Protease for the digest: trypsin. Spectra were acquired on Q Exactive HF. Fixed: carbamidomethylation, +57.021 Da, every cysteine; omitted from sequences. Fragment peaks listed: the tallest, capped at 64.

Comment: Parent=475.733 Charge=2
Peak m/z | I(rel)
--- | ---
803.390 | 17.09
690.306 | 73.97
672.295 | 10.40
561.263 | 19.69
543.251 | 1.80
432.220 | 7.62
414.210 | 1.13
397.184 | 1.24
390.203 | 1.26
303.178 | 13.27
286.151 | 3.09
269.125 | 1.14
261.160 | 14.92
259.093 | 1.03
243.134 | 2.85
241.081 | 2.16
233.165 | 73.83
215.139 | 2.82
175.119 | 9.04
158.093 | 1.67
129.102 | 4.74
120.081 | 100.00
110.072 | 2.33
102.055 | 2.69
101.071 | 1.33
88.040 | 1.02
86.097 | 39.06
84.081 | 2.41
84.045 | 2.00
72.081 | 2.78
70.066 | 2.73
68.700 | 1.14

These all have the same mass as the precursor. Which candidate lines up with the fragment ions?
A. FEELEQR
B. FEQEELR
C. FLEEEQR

Option C. The b and y ions that match come to 4 for A, 2 for B and 8 for C.

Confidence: confident, 99%
Explained peaks: immonium E-H2O = 84.045, immonium L/I = 86.097, immonium Q = 101.071, immonium E = 102.055, immonium F = 120.081, y1-NH3 = 158.093, y1 = 175.119, LE-CO internal = 215.139, a2 = 233.165, EE-H2O internal = 241.081, LE internal = 243.134, EE internal = 259.093, b2 = 261.160, y2-NH3 = 286.151, y2 = 303.178, b3 = 390.203, y3-H2O = 414.210, y3 = 432.220, y4-H2O = 543.251, y4 = 561.263, y5-H2O = 672.295, y5 = 690.306, y6 = 803.390